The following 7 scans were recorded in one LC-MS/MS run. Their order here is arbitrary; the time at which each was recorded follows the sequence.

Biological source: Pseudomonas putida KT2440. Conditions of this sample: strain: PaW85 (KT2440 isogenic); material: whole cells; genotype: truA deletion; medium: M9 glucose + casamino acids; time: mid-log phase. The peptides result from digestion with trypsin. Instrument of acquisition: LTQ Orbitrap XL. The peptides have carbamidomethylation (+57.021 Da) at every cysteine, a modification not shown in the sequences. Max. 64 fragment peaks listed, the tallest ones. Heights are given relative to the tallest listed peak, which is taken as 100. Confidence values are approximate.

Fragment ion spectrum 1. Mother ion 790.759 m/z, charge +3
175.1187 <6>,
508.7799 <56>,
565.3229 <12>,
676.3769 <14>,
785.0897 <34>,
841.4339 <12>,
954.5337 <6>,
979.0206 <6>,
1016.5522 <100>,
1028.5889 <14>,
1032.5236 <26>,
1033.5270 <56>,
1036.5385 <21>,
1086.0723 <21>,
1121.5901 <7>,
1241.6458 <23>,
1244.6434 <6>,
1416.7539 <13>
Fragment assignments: y1 175.1187, y9 2+ 508.7799, y10 2+ 565.3229, y6 676.3769, prec-NH3 3+ 785.0897, b8 841.4339, b9 954.5337, y18 2+ 979.0206, y9 1016.5522, b20-NH3 2+ 1033.5270, y19 2+ 1036.5385, y20 2+ 1086.0723, y21 2+ 1121.5901, b12 1241.6458, y13 1416.7539
Match: KAVDEVQALTADLPKDLGSMLR, probability 0.99
Eluted at 221.7 min

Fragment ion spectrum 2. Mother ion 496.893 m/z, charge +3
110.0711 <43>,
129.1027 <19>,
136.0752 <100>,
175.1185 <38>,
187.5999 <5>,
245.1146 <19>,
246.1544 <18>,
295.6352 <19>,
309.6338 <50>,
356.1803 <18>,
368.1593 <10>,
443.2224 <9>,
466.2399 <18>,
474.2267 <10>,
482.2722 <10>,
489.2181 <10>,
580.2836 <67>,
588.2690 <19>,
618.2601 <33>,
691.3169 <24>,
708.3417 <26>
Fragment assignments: imm(H) 110.0711, imm(Y) 136.0752, y1 175.1185, b3 2+ 187.5999, b4 2+ 245.1146, b5 2+ 309.6338, b3-H2O 356.1803, y3 466.2399, b4 489.2181, y4 580.2836, b5 618.2601, y5-NH3 691.3169, y5 708.3417
Match: HVHDEYQNYQR, probability 0.99
Eluted at 38.8 min

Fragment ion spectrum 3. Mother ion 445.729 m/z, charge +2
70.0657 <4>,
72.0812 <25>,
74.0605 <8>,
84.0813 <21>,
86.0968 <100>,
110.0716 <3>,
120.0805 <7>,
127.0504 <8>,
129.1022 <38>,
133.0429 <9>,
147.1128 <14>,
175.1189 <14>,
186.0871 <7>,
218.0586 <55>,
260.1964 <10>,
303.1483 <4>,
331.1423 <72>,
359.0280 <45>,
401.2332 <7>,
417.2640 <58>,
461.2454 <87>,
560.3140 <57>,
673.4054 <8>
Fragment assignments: imm(V) 72.0812, imm(L/I) 86.0968, a1 133.0429, y1 175.1189, b2 218.0586, a3 303.1483, b3 331.1423, y5 461.2454, y6 560.3140
Match: CGLVGAASR, probability 0.99
Eluted at 50.5 min

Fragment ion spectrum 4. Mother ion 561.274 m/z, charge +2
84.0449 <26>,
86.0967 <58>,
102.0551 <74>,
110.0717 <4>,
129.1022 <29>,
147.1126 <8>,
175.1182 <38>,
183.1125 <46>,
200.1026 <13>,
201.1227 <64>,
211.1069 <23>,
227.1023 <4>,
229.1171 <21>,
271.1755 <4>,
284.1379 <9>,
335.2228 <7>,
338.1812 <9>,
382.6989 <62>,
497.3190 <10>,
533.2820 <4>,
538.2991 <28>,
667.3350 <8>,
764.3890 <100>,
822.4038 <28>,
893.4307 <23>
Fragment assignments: imm(E-H2O) 84.0449, imm(L/I) 86.0967, a1 102.0551, y1 175.1182, a2 201.1227, b2-H2O 211.1069, int EP 227.1023, b2 229.1171, y2 338.1812, y6 2+ 382.6989, y4 538.2991, y5 667.3350, y6 764.3890, y7 893.4307
Match: EVEPESLYR, probability 0.99
Eluted at 92.2 min

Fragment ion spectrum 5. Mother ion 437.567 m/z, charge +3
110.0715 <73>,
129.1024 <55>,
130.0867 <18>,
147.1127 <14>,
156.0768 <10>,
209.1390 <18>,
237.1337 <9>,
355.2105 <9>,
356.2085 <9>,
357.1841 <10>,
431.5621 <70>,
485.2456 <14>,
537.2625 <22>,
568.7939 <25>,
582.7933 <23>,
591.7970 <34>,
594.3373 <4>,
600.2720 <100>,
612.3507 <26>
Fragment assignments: imm(H) 110.0715, y1-H2O 129.1024, y1-NH3 130.0867, y1 147.1127, y3 355.2105, y6 2+ 356.2085, b3 357.1841, prec-H2O 3+ 431.5621, b4 485.2456, y10-H2O 2+ 568.7939, b10 2+ 582.7933, y5-H2O 594.3373, b5 600.2720, y5 612.3507
Match: RAEQDVEKAHK, probability 0.99
Eluted at 23.1 min

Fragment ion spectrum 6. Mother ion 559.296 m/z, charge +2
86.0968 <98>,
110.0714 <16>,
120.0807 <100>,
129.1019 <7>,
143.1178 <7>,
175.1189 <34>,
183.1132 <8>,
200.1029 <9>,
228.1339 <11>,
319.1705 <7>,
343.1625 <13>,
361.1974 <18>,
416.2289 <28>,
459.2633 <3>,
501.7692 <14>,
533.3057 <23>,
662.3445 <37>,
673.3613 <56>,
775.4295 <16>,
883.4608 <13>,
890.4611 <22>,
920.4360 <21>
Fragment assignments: imm(L/I) 86.0968, y1 175.1189, b3 228.1339, y3 319.1705, b4 343.1625, y5 533.3057, y6 662.3445, y7 775.4295, y8 890.4611
Match: GGLDLETLGSR, probability 0.99
Eluted at 134.1 min

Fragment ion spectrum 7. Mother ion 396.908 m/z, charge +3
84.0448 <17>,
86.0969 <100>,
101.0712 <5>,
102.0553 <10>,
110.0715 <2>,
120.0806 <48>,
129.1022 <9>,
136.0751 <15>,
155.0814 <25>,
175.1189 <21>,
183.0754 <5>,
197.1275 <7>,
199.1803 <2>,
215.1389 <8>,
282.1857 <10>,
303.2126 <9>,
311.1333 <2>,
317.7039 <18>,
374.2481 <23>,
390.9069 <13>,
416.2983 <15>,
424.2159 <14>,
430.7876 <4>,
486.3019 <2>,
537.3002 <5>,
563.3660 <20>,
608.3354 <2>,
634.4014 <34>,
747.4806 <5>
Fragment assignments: imm(E-H2O) 84.0448, imm(L/I) 86.0969, a1 101.0712, imm(E) 102.0553, imm(F) 120.0806, y1 175.1189, b2-NH3 183.0754, y4 2+ 282.1857, y2 303.2126, b3-H2O 311.1333, y5 2+ 317.7039, y6 2+ 374.2481, prec-H2O 3+ 390.9069, y3 416.2983, b4-H2O 424.2159, y7 2+ 430.7876, y8-H2O 2+ 486.3019, b5-H2O 537.3002, y4 563.3660, b6-H2O 608.3354, y5 634.4014, y6 747.4806
Match: QAEILAFIKR, probability 0.99
Eluted at 151.7 min